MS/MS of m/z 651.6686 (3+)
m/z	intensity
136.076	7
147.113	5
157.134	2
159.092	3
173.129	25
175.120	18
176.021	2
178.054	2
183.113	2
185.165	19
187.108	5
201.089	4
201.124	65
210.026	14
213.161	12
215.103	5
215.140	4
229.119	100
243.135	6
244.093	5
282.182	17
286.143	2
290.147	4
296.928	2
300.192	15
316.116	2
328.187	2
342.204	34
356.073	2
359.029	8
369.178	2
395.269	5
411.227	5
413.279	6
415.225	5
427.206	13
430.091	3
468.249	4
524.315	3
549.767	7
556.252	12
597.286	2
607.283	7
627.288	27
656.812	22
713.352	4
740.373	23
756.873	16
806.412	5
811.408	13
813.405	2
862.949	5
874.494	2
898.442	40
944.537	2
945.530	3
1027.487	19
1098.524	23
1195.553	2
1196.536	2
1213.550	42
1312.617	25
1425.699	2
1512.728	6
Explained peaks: {"175.120": "y1 +R", "290.147": "y2 +D", "427.206": "y3 +H", "556.252": "y4 +E", "627.288": "y5 +A", "740.373": "y6 +L", "811.408": "y7 +A", "898.442": "y8 +S", "1027.487": "y9 +E", "1098.524": "y10 +A", "549.767": "y10++", "1213.550": "y11 +D", "607.283": "y11++", "1312.617": "y12 +V", "656.812": "y12++", "1425.699": "y13 +I", "713.352": "y13++", "1512.728": "y14 +S", "756.873": "y14++", "806.412": "y15++ +V", "862.949": "y16++ +L", "229.119": "b2 +VE", "342.204": "b3 +L", "1195.553": "y11-H2O", "1196.536": "y11-NH3", "201.124": "a2", "185.165": "internal LV-CO", "187.108": "internal VS", "201.089": "internal AE", "213.161": "internal LV", "215.103": "internal VD", "215.140": "internal EL-CO", "243.135": "internal EL", "282.182": "internal LVS-H2O", "286.143": "internal VDA", "300.192": "internal LVS", "316.116": "internal DAE", "328.187": "internal IVD", "413.279": "internal LVSI"}
Top candidate: VELVSIVDAESALAEHDR (confidence 0.99)
Mods: none | Chemical formula: C83H137N23O31 | Explained intensity: 84% | Precursor neutral mass: 1951.984 Da

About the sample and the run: The digestion used trypsin. Instrument for these spectra: Q Exactive.